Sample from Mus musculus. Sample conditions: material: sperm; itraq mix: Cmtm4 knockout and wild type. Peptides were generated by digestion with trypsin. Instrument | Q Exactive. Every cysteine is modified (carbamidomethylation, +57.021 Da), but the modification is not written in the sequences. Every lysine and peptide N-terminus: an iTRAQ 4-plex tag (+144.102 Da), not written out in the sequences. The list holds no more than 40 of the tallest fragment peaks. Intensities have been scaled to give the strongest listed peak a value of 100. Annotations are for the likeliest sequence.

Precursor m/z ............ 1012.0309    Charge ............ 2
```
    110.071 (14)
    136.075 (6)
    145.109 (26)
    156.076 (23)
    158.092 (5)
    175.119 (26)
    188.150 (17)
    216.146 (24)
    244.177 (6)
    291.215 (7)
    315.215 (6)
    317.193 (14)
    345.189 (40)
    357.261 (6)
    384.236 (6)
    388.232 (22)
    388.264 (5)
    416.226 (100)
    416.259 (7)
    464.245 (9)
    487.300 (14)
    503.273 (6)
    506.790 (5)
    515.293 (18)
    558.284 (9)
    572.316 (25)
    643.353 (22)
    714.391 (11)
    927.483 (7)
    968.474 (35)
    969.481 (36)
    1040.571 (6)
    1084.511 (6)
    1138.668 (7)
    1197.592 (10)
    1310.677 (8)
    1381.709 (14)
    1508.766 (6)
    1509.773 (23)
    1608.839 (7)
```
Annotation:
* 416.226 = b(3)
* 345.189 = b(2)
* 969.481 = y(8) isotope
* 968.474 = y(8)
* 175.119 = y(1)
* 145.109 = whole tag
* 572.316 = b(5)
* 216.146 = b(1)
* 388.232 = a(3)
* 643.353 = b(6)
* 515.293 = b(4)
* 188.150 = a(1)
* 487.300 = a(4)
* 317.193 = a(2)
* 714.391 = b(7)
* 136.075 = Y immonium
* 1508.766 = y(14)
* 158.092 = y(1)-NH3
Rank 1: AEAVGAALLDSLQSSQYR (near certain, 99%)
PTMs: only the fixed ones | Chemical formula: C84[13C]3H143N24[15N]O30 | Monoisotopic mass: 2022.0504 Da | Bonds covered: 9 of 17 | Protein: Sphingomyelin phosphodiesterase 5 (Smpd5, D6MZJ6) | Residues: 161-178 | Order not fixed by the main ion series: L8-D10, S11-Y17